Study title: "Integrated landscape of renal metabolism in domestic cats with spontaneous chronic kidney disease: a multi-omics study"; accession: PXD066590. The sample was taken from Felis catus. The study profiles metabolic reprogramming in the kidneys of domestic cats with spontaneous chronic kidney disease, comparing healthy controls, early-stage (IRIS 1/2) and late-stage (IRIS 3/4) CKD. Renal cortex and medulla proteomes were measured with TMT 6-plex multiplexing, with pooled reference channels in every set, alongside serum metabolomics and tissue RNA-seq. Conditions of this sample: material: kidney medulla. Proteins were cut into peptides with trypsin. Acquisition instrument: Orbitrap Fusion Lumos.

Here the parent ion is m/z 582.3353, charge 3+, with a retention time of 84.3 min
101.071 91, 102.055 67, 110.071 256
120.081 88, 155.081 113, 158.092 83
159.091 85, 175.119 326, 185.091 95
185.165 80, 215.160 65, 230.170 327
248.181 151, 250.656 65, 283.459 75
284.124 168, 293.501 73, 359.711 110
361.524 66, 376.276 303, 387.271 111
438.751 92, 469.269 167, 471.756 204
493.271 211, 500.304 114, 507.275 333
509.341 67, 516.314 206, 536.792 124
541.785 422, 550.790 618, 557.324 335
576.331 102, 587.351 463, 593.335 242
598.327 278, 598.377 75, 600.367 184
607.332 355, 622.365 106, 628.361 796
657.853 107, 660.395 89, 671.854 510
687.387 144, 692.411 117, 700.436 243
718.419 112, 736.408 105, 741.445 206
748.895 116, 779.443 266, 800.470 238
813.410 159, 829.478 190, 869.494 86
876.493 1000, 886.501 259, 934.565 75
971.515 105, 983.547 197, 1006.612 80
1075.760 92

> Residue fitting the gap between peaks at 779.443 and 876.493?
Gap: 97.050 | Match: proline (P) | Residue mass: 97.053

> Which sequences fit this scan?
{"(tmt)-AAQGALQPSLYQIR": "confident, 99%"}

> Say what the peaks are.
175.119 -> y1, 692.411 -> y5, 779.443 -> y6, 876.493 -> y7, 438.751 -> y7^2+, 687.387 -> y12^2+, 500.304 -> b3, 557.324 -> b4, 628.361 -> b5, 741.445 -> b6, 869.494 -> b7, 158.092 -> y1-NH3, 600.367 -> a5, 576.331 -> parent-H2O^3+, 101.071 -> imm(Q), 230.170 -> intact tag

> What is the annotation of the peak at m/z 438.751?
It is y7^2+ at m/z 438.751: the last 7 residues (PSLYQIR), charge 2+.